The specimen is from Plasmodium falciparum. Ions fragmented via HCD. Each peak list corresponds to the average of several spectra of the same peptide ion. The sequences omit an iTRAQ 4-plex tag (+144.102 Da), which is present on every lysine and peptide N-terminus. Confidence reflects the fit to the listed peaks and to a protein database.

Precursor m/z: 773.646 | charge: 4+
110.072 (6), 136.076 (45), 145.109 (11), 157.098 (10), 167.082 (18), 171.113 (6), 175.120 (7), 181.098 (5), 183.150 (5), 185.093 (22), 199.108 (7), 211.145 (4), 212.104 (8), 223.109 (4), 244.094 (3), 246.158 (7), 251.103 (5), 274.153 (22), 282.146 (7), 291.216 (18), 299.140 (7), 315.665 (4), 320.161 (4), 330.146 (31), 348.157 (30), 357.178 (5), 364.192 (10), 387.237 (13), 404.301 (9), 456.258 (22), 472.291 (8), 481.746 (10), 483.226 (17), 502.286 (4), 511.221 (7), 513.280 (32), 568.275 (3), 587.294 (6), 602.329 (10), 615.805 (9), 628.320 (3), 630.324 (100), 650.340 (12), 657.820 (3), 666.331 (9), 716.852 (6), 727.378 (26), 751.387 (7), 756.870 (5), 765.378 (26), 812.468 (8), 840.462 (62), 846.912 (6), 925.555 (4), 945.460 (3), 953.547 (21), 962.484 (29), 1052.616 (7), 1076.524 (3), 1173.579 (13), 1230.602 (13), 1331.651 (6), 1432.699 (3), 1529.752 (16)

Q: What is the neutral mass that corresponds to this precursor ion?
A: Applying (m/z − 1.00728) × 4 yields 3090.555 Da.

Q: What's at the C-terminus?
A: Arginine, R.

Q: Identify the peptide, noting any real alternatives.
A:
1. EINEPIIVPSYYPTTGPNPNTHGPPSR: 0.99

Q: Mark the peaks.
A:
175.12	y1
456.26	y4
513.28	y5
650.34	y6
751.39	y7
962.48	y9
481.75	y9^2
1076.52	y10
1173.58	y11
587.29	y11^2
1230.60	y12
615.81	y12^2
1331.65	y13
666.33	y13^2
1432.70	y14
716.85	y14^2
1529.75	y15
765.38	y15^2
846.91	y16^2
274.15	b1
387.24	b2
630.32	b4
727.38	b5
840.46	b6
953.55	b7
1052.62	b8
945.46	y9-NH3
657.82	y13-NH3^2
756.87	y15-NH3^2
246.16	a1
602.33	a4
812.47	a6
925.56	a7
157.10	int(PS-CO)
167.08	int(PS-H2O)
171.11	int(PT-CO)
181.10	int(PT-H2O)
183.15	int(PI-CO)
185.09	int(PS)
199.11	int(PT)
211.15	int(PI)
212.10	int(PN)
223.11	int(SY-CO)
244.09	int(NE)
251.10	int(SY)
282.15	int(PPS)
330.15	int(PSY-H2O)
348.16	int(PSY)
357.18	int(INE)
511.22	int(PSYY)
568.28	int(PTTGPN)
110.07	imm H
136.08	imm Y
145.11	tag ion

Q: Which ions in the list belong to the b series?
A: b1, b2, b4, b5, b6, b7 and b8.

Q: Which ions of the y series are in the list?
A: y1, y4, y5, y6, y7, y9, y10, y11, y12, y13, y14, y15 and y16.

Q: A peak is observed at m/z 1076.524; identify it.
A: The ion y10 accounts for m/z 1076.524: the last 10 residues (NPNTHGPPSR), charge 1+.